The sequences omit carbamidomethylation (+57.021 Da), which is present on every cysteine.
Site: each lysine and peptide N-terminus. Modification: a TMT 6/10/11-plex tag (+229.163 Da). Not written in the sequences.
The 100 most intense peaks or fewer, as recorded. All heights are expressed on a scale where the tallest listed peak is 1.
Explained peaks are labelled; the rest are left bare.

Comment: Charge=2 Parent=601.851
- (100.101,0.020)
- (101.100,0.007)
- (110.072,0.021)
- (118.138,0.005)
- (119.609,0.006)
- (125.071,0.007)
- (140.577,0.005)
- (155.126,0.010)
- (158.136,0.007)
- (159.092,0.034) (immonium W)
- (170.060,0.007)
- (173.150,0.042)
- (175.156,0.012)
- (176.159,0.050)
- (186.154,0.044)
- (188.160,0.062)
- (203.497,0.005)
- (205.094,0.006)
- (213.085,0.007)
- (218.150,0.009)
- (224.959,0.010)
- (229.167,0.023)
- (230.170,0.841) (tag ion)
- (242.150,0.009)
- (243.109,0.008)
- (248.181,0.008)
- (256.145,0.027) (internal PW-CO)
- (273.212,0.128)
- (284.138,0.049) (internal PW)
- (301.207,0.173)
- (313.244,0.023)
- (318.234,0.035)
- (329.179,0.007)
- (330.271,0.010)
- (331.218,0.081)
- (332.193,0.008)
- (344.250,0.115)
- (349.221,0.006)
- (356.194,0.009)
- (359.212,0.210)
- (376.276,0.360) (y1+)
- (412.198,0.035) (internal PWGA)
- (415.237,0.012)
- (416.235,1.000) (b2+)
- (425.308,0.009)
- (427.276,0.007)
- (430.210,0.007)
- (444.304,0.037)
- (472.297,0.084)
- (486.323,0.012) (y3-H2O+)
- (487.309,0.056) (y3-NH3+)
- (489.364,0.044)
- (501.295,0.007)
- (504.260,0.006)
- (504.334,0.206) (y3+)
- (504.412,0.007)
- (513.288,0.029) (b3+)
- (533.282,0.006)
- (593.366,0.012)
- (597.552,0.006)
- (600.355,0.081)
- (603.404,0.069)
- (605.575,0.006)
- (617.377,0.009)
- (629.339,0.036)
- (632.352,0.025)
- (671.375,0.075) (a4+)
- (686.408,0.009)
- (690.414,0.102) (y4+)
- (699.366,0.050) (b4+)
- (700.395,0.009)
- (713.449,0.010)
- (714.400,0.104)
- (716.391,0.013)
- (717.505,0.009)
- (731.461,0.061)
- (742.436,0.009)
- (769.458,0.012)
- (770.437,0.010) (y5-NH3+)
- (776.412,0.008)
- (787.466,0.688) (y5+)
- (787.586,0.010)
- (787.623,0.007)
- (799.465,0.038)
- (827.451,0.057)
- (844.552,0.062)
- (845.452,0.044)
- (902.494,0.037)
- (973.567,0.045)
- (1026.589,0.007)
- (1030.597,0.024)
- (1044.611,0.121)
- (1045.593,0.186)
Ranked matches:
- GEPWGAK 90%
Chemical formula: C50[13C]8H89N11[15N]2O14; Monoisotopic mass: 1201.6861 Da; Bonds covered: 4 of 6; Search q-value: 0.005; Protein match: Cell cycle and apoptosis regulator protein 2 (CCAR2, Q8N163); Residues: 209-215; Measured neutral mass: 1201.687 Da; Specificity: one end was not made by the enzyme

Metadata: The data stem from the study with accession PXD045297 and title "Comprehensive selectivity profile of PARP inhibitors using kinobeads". Origin (species): Homo sapiens. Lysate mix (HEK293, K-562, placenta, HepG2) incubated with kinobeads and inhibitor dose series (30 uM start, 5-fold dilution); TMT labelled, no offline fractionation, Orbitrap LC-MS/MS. Conditions of this sample: material: lysate mix of HEK293, K-562, HepG2 cells and placenta; method: kinobeads pull-down, TMT labelled. enzyme=trypsin.